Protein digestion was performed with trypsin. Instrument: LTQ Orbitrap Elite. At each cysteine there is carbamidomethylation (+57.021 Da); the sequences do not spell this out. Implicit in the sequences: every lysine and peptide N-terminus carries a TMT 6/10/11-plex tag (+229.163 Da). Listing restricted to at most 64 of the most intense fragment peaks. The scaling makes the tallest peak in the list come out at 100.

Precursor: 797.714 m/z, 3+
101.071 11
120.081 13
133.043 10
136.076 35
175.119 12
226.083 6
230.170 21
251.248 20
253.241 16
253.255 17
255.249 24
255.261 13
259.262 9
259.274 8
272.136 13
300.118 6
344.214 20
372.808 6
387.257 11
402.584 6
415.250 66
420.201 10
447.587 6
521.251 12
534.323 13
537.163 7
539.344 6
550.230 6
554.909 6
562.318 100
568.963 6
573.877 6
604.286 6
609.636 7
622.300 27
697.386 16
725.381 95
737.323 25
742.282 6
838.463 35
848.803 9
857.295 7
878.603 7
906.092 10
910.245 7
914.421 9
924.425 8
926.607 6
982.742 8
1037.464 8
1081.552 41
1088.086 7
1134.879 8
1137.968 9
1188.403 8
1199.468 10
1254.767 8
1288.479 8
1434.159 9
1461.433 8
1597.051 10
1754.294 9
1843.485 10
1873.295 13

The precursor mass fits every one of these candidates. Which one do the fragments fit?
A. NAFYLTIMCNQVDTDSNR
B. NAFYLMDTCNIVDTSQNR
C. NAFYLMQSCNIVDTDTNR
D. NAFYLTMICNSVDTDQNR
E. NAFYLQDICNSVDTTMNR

It's E: NAFYLQDICNSVDTTMNR.

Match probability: 0.99
Matched peaks:
101.071  Imm-Q
120.081  Imm-F
133.043  Imm-C(cam)
136.076  Imm-Y
175.119  y1
230.170  tag ion
272.136  y2-NH3
344.214  b1
387.257  a2
415.250  b2
420.201  y3
521.251  y4
534.323  a3
562.318  b3
604.286  y5-H2O
622.300  y5
697.386  a4
725.381  b4
737.323  y6
838.463  b5
1037.464  y9
1081.552  b7